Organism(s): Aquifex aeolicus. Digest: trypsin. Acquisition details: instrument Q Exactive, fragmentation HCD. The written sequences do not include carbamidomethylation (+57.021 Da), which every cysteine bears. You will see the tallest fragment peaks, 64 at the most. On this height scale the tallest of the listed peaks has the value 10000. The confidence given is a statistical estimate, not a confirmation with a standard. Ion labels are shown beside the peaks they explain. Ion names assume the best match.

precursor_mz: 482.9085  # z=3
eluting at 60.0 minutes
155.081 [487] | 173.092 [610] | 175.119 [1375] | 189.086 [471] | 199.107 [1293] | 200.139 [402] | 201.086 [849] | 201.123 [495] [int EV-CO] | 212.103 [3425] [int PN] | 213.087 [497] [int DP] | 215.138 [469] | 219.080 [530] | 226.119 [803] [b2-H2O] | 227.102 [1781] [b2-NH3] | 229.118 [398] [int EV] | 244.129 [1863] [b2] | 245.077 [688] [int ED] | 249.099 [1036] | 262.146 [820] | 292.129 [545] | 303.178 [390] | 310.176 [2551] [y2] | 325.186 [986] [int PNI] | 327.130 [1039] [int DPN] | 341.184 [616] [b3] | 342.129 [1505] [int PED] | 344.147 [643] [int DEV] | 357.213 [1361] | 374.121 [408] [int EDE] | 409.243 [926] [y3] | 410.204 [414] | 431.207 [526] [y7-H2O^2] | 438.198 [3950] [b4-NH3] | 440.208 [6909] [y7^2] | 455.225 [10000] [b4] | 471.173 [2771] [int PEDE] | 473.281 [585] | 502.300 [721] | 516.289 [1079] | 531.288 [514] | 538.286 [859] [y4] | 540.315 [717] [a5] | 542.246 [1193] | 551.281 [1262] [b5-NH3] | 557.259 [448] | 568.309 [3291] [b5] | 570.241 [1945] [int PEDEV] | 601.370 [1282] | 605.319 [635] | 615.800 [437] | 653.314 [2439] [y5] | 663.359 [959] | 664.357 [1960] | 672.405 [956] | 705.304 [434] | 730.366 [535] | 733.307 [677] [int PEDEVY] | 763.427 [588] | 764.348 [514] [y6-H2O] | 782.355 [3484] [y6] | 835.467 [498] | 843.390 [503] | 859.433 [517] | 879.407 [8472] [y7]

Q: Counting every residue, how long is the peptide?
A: The peptide is 12 residues long.

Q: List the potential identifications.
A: KDPNIPEDEVYK [confident]

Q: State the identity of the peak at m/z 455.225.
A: The peak at m/z 455.225 is assigned to b4, which represents the first 4 residues (KDPN), charge 1+.

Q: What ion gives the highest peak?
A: m/z 455.225: b4, the first 4 residues (KDPN), charge 1+.